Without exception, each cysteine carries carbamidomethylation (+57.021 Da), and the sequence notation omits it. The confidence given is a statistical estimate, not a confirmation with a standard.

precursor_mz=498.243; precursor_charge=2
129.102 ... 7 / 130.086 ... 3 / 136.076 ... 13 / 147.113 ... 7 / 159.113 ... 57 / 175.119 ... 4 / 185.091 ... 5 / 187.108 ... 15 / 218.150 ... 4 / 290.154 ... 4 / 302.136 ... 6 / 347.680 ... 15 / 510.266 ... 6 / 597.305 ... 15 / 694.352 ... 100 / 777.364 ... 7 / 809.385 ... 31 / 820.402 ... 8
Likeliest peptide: SVDPSYATR
Confidence: 0.99
Modified residues: none | Chemical formula: C42H66N12O16 | Calculated monoisotopic mass: 994.4720 Da | Share of listed intensity explained: 88% | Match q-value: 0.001
Annotated peaks: imm(Y) at 136.076 | a2 at 159.113 | y1 at 175.119 | internal PS at 185.091 | b2 at 187.108 | y5-18^2 at 290.154 | b3 at 302.136 | y6^2 at 347.680 | y4 at 510.266 | y5 at 597.305 | y6 at 694.352 | y7 at 809.385

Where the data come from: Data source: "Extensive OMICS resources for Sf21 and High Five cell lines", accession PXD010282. The study covers Spodoptera frugiperda and Trichoplusia ni. Experimental condition: strain: High Five; material: cells; extract: tryptic peptides, high pH reversed-phase prefractionated; method: MaxQuant Andromeda peak list, HCD FTMS. Peptides were generated by digestion with trypsin. Processing: isotope clusters collapsed and converted to charge 1; other peaks left as measured.